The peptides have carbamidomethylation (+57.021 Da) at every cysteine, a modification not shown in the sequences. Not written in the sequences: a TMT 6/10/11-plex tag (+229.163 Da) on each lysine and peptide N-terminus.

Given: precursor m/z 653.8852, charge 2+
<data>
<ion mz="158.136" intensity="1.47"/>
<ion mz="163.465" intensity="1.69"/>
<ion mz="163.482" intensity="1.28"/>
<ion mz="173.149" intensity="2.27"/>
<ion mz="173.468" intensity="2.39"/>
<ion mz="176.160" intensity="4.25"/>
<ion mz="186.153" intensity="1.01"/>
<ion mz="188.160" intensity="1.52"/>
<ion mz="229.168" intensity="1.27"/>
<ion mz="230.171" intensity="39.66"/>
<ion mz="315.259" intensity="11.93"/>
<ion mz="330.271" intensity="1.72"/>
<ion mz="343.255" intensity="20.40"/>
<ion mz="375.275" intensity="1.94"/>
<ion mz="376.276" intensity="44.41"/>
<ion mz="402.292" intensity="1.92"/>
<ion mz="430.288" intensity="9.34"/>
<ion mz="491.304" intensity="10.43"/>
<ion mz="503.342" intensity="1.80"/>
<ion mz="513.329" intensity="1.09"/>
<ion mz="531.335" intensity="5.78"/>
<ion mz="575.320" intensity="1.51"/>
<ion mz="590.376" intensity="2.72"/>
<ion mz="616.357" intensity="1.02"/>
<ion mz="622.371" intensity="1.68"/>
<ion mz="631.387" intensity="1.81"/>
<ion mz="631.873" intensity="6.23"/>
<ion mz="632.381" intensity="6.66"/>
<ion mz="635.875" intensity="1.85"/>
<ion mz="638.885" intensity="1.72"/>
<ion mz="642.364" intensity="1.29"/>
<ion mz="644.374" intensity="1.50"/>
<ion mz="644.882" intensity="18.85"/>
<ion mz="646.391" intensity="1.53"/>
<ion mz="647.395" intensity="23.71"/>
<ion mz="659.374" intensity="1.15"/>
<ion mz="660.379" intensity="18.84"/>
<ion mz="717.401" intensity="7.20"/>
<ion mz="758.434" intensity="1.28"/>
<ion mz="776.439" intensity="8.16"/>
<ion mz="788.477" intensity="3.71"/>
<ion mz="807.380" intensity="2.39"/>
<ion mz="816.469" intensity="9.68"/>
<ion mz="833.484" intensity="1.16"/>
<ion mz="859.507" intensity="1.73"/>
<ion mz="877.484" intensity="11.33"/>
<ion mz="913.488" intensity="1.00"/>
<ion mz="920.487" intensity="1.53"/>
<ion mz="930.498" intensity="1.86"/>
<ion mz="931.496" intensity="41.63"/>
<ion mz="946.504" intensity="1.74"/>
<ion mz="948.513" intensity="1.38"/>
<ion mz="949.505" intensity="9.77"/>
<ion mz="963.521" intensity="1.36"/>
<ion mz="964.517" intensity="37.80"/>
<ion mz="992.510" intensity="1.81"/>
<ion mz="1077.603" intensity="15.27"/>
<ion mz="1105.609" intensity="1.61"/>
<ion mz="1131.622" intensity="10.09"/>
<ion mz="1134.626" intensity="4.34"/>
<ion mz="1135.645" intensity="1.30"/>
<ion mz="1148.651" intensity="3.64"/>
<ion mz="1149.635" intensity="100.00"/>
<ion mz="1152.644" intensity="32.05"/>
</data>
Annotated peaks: y1 at 376.28; y2 at 491.30; y3 at 590.38; y4 at 647.40; y5 at 776.44; y6 at 877.48; y7 at 964.52; b1 at 343.26; b2 at 430.29; b3 at 531.34; b4 at 660.38; b5 at 717.40; b6 at 816.47; b7 at 931.50; y5-H2O at 758.43; y7-H2O at 946.50; b3-H2O at 513.33; b4-H2O at 642.36; b7-H2O at 913.49; a1 at 315.26; a2 at 402.29; a3 at 503.34; a4 at 632.38; a6 at 788.48; precursor-H2O(2+) at 644.88; whole tag at 230.17
First choice: LSTEGVDK, very high, 99%
Modifications: only the fixed ones
Chemical formula: C51[13C]8H101N11[15N]2O19
Error: +1.0 ppm
Explained intensity: 60%
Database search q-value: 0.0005
Residues the ladder does not order: none

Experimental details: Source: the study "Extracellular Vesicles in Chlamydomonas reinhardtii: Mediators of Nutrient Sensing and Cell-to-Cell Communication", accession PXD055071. The specimen is from Chlamydomonas reinhardtii. Recorded for this sample: material: extracellular vesicles from culture medium. Digestion of the proteins employed trypsin. Setup: Orbitrap Fusion, HCD.